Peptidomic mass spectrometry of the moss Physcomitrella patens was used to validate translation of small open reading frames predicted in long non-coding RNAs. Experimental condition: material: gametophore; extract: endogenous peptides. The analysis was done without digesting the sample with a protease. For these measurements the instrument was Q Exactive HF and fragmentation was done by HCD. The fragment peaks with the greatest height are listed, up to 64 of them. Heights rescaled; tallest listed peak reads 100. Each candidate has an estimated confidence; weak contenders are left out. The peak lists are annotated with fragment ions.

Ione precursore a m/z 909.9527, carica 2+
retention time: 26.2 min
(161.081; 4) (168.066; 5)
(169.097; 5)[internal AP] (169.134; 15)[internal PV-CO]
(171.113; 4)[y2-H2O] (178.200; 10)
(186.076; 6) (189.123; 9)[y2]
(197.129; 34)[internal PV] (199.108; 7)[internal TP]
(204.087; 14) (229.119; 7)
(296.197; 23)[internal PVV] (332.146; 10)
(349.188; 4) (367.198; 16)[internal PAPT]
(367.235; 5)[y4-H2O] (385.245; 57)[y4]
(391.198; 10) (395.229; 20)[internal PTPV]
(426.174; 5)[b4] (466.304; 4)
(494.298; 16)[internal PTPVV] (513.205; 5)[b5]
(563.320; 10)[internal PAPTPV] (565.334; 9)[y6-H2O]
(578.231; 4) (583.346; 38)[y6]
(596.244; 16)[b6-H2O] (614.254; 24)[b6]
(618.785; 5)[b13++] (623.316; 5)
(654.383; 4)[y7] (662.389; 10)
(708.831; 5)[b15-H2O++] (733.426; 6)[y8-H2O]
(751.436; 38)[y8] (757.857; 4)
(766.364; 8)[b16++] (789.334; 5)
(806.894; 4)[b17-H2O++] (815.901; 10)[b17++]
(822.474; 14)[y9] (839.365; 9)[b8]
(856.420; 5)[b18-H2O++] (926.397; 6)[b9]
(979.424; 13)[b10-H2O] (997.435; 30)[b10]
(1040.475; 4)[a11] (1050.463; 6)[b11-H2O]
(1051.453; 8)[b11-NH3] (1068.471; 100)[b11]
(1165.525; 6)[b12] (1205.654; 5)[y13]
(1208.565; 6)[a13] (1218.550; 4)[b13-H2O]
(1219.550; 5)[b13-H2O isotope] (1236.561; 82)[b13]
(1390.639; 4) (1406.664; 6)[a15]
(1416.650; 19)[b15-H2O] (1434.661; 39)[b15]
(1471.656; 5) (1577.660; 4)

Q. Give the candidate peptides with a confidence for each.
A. NSSHSTPQSAAPAPTPVVA
Confidence in the match: near certain, 99%

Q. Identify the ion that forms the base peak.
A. m/z 1068.471 is labelled b11, which refers to the first 11 residues (NSSHSTPQSAA), charge 1+.

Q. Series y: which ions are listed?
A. y2, y4, y6, y7, y8, y9 and y13.

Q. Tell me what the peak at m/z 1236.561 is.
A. The signal at m/z 1236.561 is annotated b13: the first 13 residues (NSSHSTPQSAAPA), charge 1+.

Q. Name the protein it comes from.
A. Uncharacterized protein (LOC112275815, A9SVQ5), residues 344 to 362.